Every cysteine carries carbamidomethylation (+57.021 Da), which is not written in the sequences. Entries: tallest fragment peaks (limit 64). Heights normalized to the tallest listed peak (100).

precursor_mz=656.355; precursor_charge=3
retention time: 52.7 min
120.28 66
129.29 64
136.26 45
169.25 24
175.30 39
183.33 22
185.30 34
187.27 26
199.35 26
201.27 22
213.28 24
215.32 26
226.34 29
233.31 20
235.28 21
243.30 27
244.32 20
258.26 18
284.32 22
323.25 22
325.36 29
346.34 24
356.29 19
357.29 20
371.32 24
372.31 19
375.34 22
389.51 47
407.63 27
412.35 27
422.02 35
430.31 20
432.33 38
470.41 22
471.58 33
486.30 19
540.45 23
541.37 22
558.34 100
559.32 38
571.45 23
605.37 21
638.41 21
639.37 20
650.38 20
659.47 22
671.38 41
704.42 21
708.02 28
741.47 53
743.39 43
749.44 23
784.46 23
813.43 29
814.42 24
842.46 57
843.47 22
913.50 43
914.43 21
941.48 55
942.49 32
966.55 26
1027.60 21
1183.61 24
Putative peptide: LCRPSEVVLEILPDAQK (prob. 90%)
Modified residues: only the fixed ones; Matched intensity: 33%; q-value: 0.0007; Protein match: Arsenate reductase (arsC, P0AB96)
Annotated peaks:
346.34,y3
558.34,y5
671.38,y6
784.46,y7
913.50,y8
430.31,b3
743.39,b6
842.46,b7
422.02,b7++
941.48,b8
471.58,b8++
1183.61,b10
650.38,precursor-H2O+++
559.32,y5 iso1
843.47,b7 iso1
914.43,y8 iso1
942.49,b8 iso1

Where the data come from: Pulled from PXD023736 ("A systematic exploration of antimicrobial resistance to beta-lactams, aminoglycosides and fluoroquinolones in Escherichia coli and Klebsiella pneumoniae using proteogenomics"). The sample was sourced from Escherichia coli. Overnight Mueller-Hinton II broth cultures pelleted; lysis in deoxycholate buffer with heat and sonication, reduction, alkylation, acetone precipitation, trypsin digestion; nano-LC C18 90-min gradient, Orbitrap Fusion Lumos DDA, HCD with ion trap MS/MS. The sample: material: cell pellet; medium: Mueller-Hinton II broth; time: overnight culture. The sample was digested using trypsin. Instrument: Orbitrap Fusion Lumos; fragmentation: HCD. The fragment scans are low resolution (about ±0.5 m/z).